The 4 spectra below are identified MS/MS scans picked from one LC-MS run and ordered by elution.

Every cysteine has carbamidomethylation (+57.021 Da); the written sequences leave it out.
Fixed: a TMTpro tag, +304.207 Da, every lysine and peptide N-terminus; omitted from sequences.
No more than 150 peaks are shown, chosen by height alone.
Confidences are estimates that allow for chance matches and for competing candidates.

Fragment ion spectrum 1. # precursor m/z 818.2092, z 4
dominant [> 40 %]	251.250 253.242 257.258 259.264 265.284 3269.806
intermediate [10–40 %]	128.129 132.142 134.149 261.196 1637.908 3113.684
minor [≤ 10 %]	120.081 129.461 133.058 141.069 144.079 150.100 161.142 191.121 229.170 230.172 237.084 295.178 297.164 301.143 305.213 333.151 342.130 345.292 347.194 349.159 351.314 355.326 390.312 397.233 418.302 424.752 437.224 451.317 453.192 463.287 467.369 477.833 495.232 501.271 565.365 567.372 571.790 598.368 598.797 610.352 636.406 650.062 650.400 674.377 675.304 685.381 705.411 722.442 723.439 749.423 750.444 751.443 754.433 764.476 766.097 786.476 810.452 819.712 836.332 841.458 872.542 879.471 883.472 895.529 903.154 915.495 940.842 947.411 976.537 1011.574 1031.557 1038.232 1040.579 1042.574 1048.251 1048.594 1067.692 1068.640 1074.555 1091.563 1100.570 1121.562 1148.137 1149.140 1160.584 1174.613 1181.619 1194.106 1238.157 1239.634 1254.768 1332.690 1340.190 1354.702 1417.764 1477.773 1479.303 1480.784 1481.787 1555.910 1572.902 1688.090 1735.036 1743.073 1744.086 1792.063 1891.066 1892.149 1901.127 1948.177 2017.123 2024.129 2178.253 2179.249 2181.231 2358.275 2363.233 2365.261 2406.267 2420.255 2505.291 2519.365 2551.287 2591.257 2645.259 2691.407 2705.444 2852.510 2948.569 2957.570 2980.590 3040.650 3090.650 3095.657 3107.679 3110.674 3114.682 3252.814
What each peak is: 451.317 = y1; 477.833 = y3++; 1254.768 = y6; 1744.086 = y8; 872.542 = y8++; 1948.177 = y10; 650.062 = y10+++; 2705.444 = y17; 2852.510 = y18; 418.302 = b1; 565.365 = b2; 636.406 = b3; 750.444 = b4; 976.537 = b6; 1091.563 = b7; 1194.106 = b17++; 2406.267 = y14-NH3; 1417.764 = y18-H2O++; 3269.806 = parent; 120.081 = imm F; 305.213 = intact tag; 128.129 = reporter; 132.142 = reporter; 134.149 = reporter; 650.400 = y10+++ iso1; 751.443 = b4 iso1
Best hit: IFANPEDCAGFGKGENAKK
Match probability: 90%
Runners-up: nothing close
Intensity explained: 25% | Backbone bonds with an ion: 12 of 18 | Neutral mass: 3268.808 Da | Order not fixed by the main ion series: P5-E6, C8-A9, G10-F11, G12-K13, G14-N16

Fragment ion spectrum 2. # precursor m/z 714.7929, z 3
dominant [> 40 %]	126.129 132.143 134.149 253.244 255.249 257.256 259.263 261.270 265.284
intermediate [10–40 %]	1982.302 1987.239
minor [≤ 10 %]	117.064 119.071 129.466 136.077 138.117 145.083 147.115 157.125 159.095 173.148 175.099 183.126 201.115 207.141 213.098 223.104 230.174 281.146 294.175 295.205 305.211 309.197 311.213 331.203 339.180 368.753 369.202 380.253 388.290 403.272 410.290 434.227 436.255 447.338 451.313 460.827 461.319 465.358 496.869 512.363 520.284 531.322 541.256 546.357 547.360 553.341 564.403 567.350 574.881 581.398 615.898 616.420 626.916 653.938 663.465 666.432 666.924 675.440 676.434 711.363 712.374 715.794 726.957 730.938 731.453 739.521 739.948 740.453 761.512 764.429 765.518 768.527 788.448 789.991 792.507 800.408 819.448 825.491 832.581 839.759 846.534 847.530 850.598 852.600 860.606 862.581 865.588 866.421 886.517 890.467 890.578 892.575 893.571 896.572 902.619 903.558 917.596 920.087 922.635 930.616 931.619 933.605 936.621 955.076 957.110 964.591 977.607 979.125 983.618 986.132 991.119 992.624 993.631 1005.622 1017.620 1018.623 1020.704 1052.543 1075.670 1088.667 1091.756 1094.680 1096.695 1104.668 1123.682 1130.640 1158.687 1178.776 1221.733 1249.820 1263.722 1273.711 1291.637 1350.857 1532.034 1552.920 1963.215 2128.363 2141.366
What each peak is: 451.313 = y1; 564.403 = y2; 663.465 = y3; 792.507 = y4; 893.571 = y5; 964.591 = y6; 1221.733 = y9; 850.598 = b2; 461.319 = b3++; 1020.704 = b4; 1091.756 = b5; 1178.776 = b6; 1249.820 = b7; 1350.857 = b8; 740.453 = b9++; 789.991 = b10++; 846.534 = b11++; 1104.668 = y8-H2O; 832.581 = b2-H2O; 666.924 = b8-H2O++; 731.453 = b9-H2O++; 305.211 = intact tag; 126.129 = reporter; 132.143 = reporter; 134.149 = reporter
Best hit: KLAVASATEVLK
Match probability: 90%
Runners-up: nothing close
Intensity explained: 31% | Backbone bonds with an ion: 10 of 11 | Neutral mass: 2141.357 Da | Order not fixed by the main ion series: K1-L2

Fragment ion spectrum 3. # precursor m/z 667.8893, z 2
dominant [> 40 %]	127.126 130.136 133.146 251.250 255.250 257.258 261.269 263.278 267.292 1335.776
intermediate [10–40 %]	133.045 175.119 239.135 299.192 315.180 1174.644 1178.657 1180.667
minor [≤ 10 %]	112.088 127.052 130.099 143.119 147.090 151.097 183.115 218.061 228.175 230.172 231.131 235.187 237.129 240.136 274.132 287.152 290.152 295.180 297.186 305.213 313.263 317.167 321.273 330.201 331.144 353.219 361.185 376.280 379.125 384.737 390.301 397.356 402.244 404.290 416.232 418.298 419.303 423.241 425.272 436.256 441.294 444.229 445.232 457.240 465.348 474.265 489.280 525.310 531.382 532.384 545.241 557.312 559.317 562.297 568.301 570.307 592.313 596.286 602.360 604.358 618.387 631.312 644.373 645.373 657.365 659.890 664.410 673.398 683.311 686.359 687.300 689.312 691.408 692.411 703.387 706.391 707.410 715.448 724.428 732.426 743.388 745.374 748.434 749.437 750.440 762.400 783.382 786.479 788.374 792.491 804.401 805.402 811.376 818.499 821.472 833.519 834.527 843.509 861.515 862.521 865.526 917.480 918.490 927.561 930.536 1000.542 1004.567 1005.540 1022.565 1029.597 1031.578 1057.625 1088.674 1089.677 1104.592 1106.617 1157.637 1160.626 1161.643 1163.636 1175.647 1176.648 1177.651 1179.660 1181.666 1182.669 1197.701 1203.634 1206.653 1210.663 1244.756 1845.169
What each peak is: 175.119 = y1; 361.185 = y3; 474.265 = y4; 644.373 = y6; 804.401 = y7; 917.480 = y8; 418.298 = b1; 531.382 = b2; 691.408 = b3; 748.434 = b4; 861.515 = b5; 457.240 = y4-NH3; 673.398 = b3-H2O; 843.509 = b5-H2O; 390.301 = a1; 833.519 = a5; 112.088 = imm R-NH3; 305.213 = intact tag; 127.126 = reporter; 130.136 = reporter; 133.146 = reporter; 419.303 = b1 iso1; 532.384 = b2 iso1; 692.411 = b3 iso1; 749.437 = b4 iso1; 750.440 = b4 iso2
Best hit: LLCGLLADR
Match probability: 90%
Runners-up: nothing close
Intensity explained: 22% | Backbone bonds with an ion: 7 of 8 | Taxon: Cricetulus griseus | Neutral mass: 1333.764 Da | Order not fixed by the main ion series: A7-D8

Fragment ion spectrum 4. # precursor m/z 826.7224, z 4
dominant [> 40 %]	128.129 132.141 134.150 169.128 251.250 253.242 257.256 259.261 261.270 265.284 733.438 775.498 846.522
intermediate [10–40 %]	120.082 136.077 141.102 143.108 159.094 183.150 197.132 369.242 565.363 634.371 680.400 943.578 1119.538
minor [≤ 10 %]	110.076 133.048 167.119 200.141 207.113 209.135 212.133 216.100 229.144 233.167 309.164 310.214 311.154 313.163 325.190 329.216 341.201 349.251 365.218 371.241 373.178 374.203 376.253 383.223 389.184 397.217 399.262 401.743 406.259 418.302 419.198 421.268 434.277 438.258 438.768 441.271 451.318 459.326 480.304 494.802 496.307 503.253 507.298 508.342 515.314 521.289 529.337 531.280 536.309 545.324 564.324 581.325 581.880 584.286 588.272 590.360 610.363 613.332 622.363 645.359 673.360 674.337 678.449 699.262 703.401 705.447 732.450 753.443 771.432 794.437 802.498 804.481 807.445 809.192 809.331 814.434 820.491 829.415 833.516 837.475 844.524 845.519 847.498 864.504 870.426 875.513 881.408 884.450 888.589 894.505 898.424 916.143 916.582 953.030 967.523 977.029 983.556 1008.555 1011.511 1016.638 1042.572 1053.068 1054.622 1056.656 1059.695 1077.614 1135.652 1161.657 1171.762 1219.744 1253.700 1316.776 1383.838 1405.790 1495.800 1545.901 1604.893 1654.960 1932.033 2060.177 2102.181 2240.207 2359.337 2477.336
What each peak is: 451.318 = y1; 508.342 = y2; 565.363 = y3; 678.449 = y4; 775.498 = y5; 888.589 = y6; 1016.638 = y8; 521.289 = b2; 634.371 = b3; 733.438 = b4; 846.522 = b5; 943.578 = b6; 1056.656 = b7; 1405.790 = b10; 673.360 = y10-NH3++; 406.259 = a1; 705.447 = a4; 310.214 = internal VLP; 584.286 = internal PVLNC; 136.077 = imm Y; 159.094 = imm W; 128.129 = reporter; 132.141 = reporter; 134.150 = reporter
Best hit: ESLVLPIYEGIPVLNCWGALPLGGK
Match probability: 99%
Runners-up: nothing close
Intensity explained: 34% | Backbone bonds with an ion: 14 of 24 | Neutral mass: 3302.860 Da | Order not fixed by the main ion series: E1-S2, Y8-G10, I11-W17, G18-A19

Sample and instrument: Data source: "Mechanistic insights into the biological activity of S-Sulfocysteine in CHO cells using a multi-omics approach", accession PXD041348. The sample analysed here came from Cricetulus griseus. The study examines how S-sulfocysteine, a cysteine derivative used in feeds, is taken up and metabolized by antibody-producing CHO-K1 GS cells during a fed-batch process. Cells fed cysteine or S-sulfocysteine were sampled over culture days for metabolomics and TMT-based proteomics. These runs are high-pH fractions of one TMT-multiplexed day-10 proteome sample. The proteins were cleaved with trypsin. MS/MS acquired on timsTOF Pro.